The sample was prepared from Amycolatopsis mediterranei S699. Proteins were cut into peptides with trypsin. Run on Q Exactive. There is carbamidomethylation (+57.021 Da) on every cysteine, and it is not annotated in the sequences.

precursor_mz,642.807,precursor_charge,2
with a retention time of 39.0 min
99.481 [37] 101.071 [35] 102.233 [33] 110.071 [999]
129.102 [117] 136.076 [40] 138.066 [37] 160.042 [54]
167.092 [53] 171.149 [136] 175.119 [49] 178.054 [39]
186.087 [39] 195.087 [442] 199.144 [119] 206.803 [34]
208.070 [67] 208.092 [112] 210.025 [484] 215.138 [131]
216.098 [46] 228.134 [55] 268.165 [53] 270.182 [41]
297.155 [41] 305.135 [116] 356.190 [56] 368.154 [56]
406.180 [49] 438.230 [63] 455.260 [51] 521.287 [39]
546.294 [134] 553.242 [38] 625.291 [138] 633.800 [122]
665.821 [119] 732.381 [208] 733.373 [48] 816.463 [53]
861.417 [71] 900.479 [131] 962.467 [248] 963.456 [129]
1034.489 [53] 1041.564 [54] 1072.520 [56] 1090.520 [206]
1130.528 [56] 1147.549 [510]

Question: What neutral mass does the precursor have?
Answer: It is 1283.599 Da, since (m/z − 1.00728) × 2 gives that value.

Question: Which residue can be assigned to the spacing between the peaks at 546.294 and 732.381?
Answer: That is a gap of 186.087, so it matches tryptophan (W) (residue mass 186.079).

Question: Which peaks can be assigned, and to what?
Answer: y1 at 175.119, y5 at 546.294, y6 at 732.381, y7 at 861.417, y8 at 962.467, y9 at 1090.520, y10 at 1147.549, b2 at 195.087, b5 at 553.242, y9-H2O at 1072.520, y10-NH3 at 1130.528, b3-H2O at 305.135, b4-H2O at 406.180, a2 at 167.092, parent-H2O++ at 633.800, int GQ at 186.087, int LN at 228.134, immonium Q at 101.071, immonium H at 110.071

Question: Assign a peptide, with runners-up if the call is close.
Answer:
  HGQTEWSLNGR: 0.99

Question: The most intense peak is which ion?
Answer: Identity of m/z 110.071: immonium H - the immonium ion of histidine.